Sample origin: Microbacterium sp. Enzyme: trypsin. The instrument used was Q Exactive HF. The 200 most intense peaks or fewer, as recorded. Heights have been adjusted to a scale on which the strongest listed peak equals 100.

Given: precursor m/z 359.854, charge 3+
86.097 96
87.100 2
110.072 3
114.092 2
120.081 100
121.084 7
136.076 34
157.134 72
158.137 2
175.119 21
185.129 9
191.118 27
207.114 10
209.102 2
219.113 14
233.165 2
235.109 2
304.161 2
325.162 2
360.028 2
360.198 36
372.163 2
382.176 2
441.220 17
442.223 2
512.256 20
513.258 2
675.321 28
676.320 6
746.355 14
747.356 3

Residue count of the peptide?
Residue count: 9.

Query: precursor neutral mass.
From (m/z − 1.00728) × 3 we get 1076.540 Da.

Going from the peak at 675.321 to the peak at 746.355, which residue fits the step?
For a gap of 71.034, the match is alanine (A), with residue mass 71.037.

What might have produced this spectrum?
#1 AIFAYAHER	99%

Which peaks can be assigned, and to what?
120.08 is imm F; 86.10 is imm L/I; 157.13 is a2; 136.08 is imm Y; 675.32 is y5; 191.12 is FA-CO internal; 175.12 is y1; 512.26 is y4; 441.22 is y3; 746.36 is y6; 219.11 is FA internal; 207.11 is AY-CO internal; 185.13 is b2; 121.08 is imm F M+1; 676.32 is y5 M+1; 747.36 is y6 M+1; 110.07 is imm H; 158.14 is a2 M+1; 304.16 is y2; 513.26 is y4 M+1; 209.10 is AH internal; 442.22 is y3 M+1; 235.11 is AY internal; 87.10 is imm L/I M+1; 382.18 is FAY internal

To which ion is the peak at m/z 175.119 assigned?
The ion y1 accounts for m/z 175.119: the last residue (R), charge 1+.

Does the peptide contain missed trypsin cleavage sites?
No missed cleavages.

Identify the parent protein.
AMP-binding protein (F6W70_00250, A0AAD3ZYF5, Microbacterium maritypicum), residues 519 to 527; the same sequence is also encoded elsewhere (other genes: 2).

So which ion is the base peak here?
The annotation at m/z 120.081 is imm F, which stands for the immonium ion of phenylalanine.